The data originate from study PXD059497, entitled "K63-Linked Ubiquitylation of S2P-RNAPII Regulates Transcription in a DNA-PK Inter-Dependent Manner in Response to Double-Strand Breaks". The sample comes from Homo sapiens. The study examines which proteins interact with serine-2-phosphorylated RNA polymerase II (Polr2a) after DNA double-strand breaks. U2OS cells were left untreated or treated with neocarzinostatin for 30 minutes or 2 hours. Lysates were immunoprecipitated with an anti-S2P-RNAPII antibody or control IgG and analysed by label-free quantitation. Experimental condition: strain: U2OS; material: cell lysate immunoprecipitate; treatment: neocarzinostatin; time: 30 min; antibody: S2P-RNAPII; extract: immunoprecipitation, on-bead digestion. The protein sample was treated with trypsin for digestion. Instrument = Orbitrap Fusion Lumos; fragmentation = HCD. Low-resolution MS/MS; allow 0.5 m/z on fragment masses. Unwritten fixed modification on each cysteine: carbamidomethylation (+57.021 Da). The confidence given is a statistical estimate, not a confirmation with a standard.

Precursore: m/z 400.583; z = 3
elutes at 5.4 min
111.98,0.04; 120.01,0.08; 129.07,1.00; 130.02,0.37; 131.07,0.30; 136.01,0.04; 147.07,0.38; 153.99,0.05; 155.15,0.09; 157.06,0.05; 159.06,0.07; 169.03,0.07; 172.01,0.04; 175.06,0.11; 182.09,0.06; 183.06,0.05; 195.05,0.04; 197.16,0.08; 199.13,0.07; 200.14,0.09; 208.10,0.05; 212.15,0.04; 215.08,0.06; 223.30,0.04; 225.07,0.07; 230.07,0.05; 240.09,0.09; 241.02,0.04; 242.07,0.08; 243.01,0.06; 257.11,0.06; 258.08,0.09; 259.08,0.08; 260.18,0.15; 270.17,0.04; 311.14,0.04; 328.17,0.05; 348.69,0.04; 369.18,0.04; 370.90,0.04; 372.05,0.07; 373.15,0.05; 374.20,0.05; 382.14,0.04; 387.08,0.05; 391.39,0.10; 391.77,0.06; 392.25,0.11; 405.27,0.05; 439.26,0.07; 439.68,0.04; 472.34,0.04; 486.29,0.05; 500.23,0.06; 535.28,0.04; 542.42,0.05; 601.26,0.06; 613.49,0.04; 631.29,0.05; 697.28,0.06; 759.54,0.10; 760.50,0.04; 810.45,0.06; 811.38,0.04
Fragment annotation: -
Best match: no confident match
Precursor neutral mass: 1198.727 Da